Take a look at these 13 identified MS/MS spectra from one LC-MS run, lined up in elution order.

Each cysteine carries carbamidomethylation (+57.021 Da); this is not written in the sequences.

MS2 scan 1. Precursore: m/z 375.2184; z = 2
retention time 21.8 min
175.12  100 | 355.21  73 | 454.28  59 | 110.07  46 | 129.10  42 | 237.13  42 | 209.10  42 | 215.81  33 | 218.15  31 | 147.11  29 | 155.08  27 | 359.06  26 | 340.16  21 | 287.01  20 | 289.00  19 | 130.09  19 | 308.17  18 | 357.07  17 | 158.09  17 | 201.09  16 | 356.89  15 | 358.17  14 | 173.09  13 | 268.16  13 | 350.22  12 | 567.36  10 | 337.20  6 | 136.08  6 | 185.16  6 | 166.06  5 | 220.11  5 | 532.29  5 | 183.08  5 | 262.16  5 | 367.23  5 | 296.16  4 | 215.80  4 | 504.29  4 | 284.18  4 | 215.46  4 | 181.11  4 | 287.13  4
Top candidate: (pyro)-QAIVHAK
Match confidence: very high, 99%
PTMs: cyclisation to pyroglutamate on the N-terminus
Chemical formula: C34H56N10O9
Calculated mass: 748.4232 Da
Stretches of unproven order: Q1-A2
Interpreted peaks: imm(H) (110.07), y1-H2O (129.10), y1-NH3 (130.09), y1 (147.11), a2 (155.08), b2 (183.08), y2 (218.15), a3 (268.16), y5++ (284.18), b3 (296.16), internal VHA (308.17), y3-H2O (337.20), internal IVH (350.22), y3 (355.21), y4 (454.28), a5 (504.29), b5 (532.29), y5 (567.36)

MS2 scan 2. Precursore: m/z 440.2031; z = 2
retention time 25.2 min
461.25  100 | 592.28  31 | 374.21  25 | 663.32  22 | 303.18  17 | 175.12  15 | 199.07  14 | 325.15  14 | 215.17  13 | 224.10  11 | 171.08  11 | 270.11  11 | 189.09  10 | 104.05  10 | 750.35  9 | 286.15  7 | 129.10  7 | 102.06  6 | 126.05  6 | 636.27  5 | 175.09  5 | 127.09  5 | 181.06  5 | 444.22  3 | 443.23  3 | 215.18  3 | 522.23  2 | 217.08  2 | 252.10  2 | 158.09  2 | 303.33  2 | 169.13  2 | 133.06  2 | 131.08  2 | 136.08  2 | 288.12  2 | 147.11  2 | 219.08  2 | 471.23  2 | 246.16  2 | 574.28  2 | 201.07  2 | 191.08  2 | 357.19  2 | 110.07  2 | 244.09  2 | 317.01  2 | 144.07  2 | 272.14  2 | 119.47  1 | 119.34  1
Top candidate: ESAMSAGAR
Match confidence: very high, 99%
PTMs: none
Chemical formula: C33H58N12O14S
Calculated mass: 878.3916 Da
Stretches of unproven order: none
Interpreted peaks: a1 (102.06), imm(M) (104.05), y1-NH3 (158.09), y1 (175.12), a2 (189.09), internal MS-CO (191.08), b2-H2O (199.07), internal MS-H2O (201.07), b2 (217.08), internal MS (219.08), y2 (246.16), b3-H2O (270.11), y3-NH3 (286.15), b3 (288.12), y3 (303.18), y4-NH3 (357.19), y4 (374.21), y5-H2O (443.23), y5-NH3 (444.22), y5 (461.25), y6-H2O (574.28), y6 (592.28), y7 (663.32), y8 (750.35)

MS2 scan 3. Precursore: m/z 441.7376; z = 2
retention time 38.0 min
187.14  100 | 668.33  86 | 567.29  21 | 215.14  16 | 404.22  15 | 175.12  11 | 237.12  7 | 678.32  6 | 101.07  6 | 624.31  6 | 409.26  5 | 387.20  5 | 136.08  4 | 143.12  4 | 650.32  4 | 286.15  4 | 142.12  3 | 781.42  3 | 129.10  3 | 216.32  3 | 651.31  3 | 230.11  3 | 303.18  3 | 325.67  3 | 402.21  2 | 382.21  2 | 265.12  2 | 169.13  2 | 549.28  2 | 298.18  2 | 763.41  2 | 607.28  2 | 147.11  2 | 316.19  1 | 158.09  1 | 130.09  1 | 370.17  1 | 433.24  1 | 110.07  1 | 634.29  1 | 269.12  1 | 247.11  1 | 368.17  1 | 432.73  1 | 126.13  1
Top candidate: TLTYTQR
Match confidence: very high, 99%
PTMs: none
Chemical formula: C38H63N11O13
Calculated mass: 881.4607 Da
Stretches of unproven order: none
Interpreted peaks: imm(Q) (101.07), imm(Y) (136.08), y1-NH3 (158.09), y1 (175.12), a2 (187.14), b2 (215.14), internal TQ (230.11), internal TY-CO (237.12), internal TY-H2O (247.11), internal TY (265.12), y2-NH3 (286.15), b3-H2O (298.18), y2 (303.18), b3 (316.19), y5-H2O++ (325.67), y6-H2O++ (382.21), y3-NH3 (387.20), y3 (404.22), precursor-H2O++ (432.73), y4-H2O (549.28), y4 (567.29), y5-H2O (650.32), y5-NH3 (651.31), y5 (668.33), y6-H2O (763.41), y6 (781.42)

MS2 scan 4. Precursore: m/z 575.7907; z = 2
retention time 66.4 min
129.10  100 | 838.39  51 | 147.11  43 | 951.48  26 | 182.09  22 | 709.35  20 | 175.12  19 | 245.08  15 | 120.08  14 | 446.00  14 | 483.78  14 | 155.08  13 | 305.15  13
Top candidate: QAIEYEIER
Match confidence: very high, 99%
PTMs: none
Chemical formula: C50H79N13O18
Calculated mass: 1149.5666 Da
Stretches of unproven order: Q1-A2, Y5-E8
Interpreted peaks: y1 (175.12), b2-H2O (182.09), y5 (709.35), y6 (838.39), y7 (951.48)

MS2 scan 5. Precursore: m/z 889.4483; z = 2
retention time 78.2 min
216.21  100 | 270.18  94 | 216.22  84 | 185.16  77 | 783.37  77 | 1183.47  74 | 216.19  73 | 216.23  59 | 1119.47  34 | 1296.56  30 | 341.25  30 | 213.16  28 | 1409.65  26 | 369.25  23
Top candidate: VIGVLIM(ox)EDESGKDEK
Match confidence: high, 90%
PTMs: oxidation on M7
Chemical formula: C75H128N18O29S
Calculated mass: 1776.8815 Da
Stretches of unproven order: V1-I2, M7-K16
Interpreted peaks: a2 (185.16), b2 (213.16), b3 (270.18), a4 (341.25), b4 (369.25), y14++ (783.37), y10-CH4SO (1119.47), y10 (1183.47), y11 (1296.56), y12 (1409.65)

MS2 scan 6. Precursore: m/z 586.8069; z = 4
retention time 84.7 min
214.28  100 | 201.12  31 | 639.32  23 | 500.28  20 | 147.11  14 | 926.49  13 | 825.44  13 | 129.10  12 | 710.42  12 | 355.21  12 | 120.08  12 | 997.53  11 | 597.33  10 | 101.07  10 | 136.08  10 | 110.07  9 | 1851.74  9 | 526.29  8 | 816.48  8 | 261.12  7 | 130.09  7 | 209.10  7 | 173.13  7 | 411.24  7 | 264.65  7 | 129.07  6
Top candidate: IM(ox)IHQPLGGAQGQATDIEIHAK
Match confidence: high, 90%
PTMs: oxidation on M2
Chemical formula: C101H166N30O32S
Calculated mass: 2343.2005 Da
Stretches of unproven order: I1-M2, I3-Q5, P6-Q13, E18-I19, H20-A21
Interpreted peaks: imm(Q) (101.07), imm(H) (110.07), internal GA (129.07), y1-H2O (129.10), y1-NH3 (130.09), y1 (147.11), y2-NH3 (201.12), internal HA (209.10), b2 (261.12), y3 (355.21), y5 (597.33), b5 (639.32), y6 (710.42), y7 (825.44), y8 (926.49), y9 (997.53)

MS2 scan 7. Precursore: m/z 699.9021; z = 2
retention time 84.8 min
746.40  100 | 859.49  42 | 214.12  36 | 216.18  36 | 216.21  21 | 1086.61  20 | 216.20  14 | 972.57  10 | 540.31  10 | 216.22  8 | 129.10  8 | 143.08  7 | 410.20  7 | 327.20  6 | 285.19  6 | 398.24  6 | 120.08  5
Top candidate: AAAVNIIPTTTGAAK
Match confidence: high, 90%
PTMs: none
Chemical formula: C61H107N17O20
Calculated mass: 1397.7878 Da
Stretches of unproven order: P8-K15
Interpreted peaks: y1-H2O (129.10), b2 (143.08), b3 (214.12), internal VNI (327.20), internal AVNI (398.24), b5-NH3 (410.20), b6 (540.31), y8 (746.40), y9 (859.49), y10 (972.57), y11 (1086.61)

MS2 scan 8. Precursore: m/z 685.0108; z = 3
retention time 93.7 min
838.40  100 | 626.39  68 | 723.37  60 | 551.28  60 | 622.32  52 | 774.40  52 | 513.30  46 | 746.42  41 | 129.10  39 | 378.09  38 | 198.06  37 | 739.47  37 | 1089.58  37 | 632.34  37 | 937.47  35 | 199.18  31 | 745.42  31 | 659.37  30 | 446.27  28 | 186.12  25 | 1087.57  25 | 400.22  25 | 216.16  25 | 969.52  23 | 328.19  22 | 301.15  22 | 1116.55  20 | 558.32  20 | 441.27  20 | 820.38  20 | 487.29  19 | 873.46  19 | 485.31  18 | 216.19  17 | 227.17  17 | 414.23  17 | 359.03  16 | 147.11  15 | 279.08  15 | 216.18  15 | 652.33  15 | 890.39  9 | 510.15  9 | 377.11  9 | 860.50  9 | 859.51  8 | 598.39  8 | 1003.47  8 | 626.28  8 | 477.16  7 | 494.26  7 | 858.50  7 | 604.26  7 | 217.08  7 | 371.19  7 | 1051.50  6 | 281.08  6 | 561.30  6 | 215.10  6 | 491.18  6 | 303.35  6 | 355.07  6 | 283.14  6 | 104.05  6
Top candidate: GKDVILIDDM(ox)VDTAGTM(ox)VK
Match confidence: very high, 99%
PTMs: oxidation on M10 and oxidation on M17
Chemical formula: C86H149N21O32S2
Calculated mass: 2052.0119 Da
Stretches of unproven order: G1-K2, T16-V18
Interpreted peaks: imm(M) (104.05), y1-H2O (129.10), y1 (147.11), b2 (186.12), internal IL-CO (199.18), internal DV (215.10), internal DT (217.08), internal IL (227.17), b3-H2O (283.14), b3 (301.15), internal DVI (328.19), internal DDM(ox) (378.09), b4 (400.22), internal DVIL (441.27), internal DDM(ox)V (477.16), a5 (485.31), y5-CH4SO (487.29), internal IDDM(ox) (491.18), y4 (494.26), b5 (513.30), y5 (551.28), y6-CH4SO (558.32), a6 (598.39), y6 (622.32), b6 (626.39), y7-CH4SO (659.37), y7 (723.37), b7 (739.47), y8-CH4SO (774.40), y8-H2O (820.38), y8 (838.40), y9-CH4SO (873.46), y9 (937.47), b9 (969.52), b10 (1116.55)

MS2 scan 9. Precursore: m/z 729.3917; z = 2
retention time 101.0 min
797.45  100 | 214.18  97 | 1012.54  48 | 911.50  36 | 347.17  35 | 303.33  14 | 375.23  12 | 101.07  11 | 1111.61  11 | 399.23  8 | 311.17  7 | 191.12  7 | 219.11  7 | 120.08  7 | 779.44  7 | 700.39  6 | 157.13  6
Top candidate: FAQVTNPPIDSLR
Match confidence: very high, 99%
PTMs: none
Chemical formula: C65H104N18O20
Calculated mass: 1456.7674 Da
Stretches of unproven order: F1-A2, P8-D10, S11-R13
Interpreted peaks: imm(Q) (101.07), imm(F) (120.08), a2 (191.12), b2 (219.11), b3 (347.17), y3 (375.23), y7++ (399.23), y6 (700.39), y7-H2O (779.44), y7 (797.45), y8 (911.50), y9 (1012.54), y10 (1111.61)

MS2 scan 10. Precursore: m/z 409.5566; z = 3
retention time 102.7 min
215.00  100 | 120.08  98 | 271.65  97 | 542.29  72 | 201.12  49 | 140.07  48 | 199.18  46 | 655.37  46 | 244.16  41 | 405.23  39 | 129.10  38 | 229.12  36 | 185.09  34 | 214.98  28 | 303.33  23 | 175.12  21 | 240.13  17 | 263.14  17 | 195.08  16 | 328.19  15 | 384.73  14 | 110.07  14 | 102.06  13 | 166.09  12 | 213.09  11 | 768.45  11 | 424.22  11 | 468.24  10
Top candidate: ETDIILHMVR
Match confidence: very high, 99%
PTMs: none
Chemical formula: C53H91N15O16S
Calculated mass: 1225.6489 Da
Stretches of unproven order: E1-I4, M8-V9
Interpreted peaks: a1 (102.06), imm(H) (110.07), y1 (175.12), b2-H2O (213.09), y4++ (271.65), y5++ (328.19), y6++ (384.73), y3 (405.23), b8-H2O++ (468.24), y4 (542.29), y5 (655.37), y6 (768.45)

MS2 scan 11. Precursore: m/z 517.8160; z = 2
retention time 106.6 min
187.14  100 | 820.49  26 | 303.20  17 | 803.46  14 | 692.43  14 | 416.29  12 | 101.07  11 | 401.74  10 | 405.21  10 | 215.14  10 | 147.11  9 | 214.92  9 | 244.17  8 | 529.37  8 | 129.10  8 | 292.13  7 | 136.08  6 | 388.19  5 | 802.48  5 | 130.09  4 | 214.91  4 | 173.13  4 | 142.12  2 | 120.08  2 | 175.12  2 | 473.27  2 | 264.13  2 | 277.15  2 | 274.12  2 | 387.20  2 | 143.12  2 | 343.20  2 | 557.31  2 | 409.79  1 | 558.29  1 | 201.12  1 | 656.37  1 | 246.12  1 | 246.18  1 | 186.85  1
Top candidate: TIQYLIGVK
Match confidence: very high, 99%
PTMs: none
Chemical formula: C49H83N11O13
Calculated mass: 1033.6172 Da
Stretches of unproven order: T1-I2
Interpreted peaks: imm(Q) (101.07), y1-H2O (129.10), y1-NH3 (130.09), imm(Y) (136.08), y1 (147.11), a2 (187.14), b2 (215.14), y2 (246.18), internal QY-CO (264.13), internal YL (277.15), internal QY (292.13), y3 (303.20), b3 (343.20), internal IQY (405.21), y4 (416.29), y5 (529.37), y6 (692.43), y7-NH3 (803.46), y7 (820.49)

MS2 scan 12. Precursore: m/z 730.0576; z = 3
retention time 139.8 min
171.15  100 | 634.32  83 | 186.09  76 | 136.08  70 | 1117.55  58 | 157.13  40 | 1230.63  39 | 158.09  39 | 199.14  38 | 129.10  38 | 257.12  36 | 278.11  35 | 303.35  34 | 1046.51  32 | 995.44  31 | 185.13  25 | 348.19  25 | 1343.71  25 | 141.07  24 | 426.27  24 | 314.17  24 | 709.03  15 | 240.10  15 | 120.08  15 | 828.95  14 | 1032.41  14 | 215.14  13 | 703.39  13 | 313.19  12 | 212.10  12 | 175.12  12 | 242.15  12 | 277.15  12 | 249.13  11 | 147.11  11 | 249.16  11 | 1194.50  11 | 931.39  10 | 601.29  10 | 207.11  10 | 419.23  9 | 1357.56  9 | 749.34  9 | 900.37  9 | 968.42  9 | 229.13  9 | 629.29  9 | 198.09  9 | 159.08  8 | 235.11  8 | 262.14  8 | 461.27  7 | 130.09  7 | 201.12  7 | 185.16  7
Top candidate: NAAYLALQILANNDDELKAK
Match confidence: high, 90%
PTMs: none
Chemical formula: C96H158N26O32
Calculated mass: 2187.1535 Da
Stretches of unproven order: N1-A2, Y4-Q8, N12-D14, D15-A19
Interpreted peaks: y1-H2O (129.10), y1-NH3 (130.09), imm(Y) (136.08), y1 (147.11), a2 (158.09), b2 (186.09), y2-NH3 (201.12), a3 (229.13), b3-NH3 (240.10), b3 (257.12), internal ALQ (313.19), internal AYL (348.19), internal AAYL (419.23), internal LALQ (426.27), internal YLAL (461.27), y6 (703.39), y9 (1046.51), y10 (1117.55), y11 (1230.63), y12 (1343.71)

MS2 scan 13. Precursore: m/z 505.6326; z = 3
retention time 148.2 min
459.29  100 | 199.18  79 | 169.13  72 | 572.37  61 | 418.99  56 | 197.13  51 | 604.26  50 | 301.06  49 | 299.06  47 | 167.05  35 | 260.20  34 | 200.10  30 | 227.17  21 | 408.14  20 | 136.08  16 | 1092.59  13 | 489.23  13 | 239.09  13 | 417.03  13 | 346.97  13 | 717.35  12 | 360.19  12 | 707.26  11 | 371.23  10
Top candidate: LIPVYEDLIAQIK
Match confidence: high, 90%
PTMs: none
Chemical formula: C72H119N15O20
Calculated mass: 1513.8756 Da
Stretches of unproven order: P3-V4, Y5-L8, A10-Q11, I12-K13
Interpreted peaks: imm(Y) (136.08), internal PV-CO (169.13), internal PV (197.13), a2 (199.18), internal AQ (200.10), b2 (227.17), y2 (260.20), internal PVY (360.19), y3-NH3 (371.23), internal YED (408.14), y4 (459.29), internal PVYE (489.23), y5 (572.37), internal PVYED (604.26), y9 (1092.59)

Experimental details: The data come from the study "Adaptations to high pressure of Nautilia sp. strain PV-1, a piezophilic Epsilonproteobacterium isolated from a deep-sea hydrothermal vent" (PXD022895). The sample material stems from Nautilia sp. PV-1. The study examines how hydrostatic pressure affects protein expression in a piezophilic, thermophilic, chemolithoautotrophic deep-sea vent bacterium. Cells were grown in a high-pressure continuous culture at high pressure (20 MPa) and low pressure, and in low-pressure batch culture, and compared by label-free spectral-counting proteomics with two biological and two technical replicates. The sample: strain: PV-1; material: cells; genome: NZ_CP026530. Protease for the digest: trypsin. The instrument in this experiment was Q Exactive HF.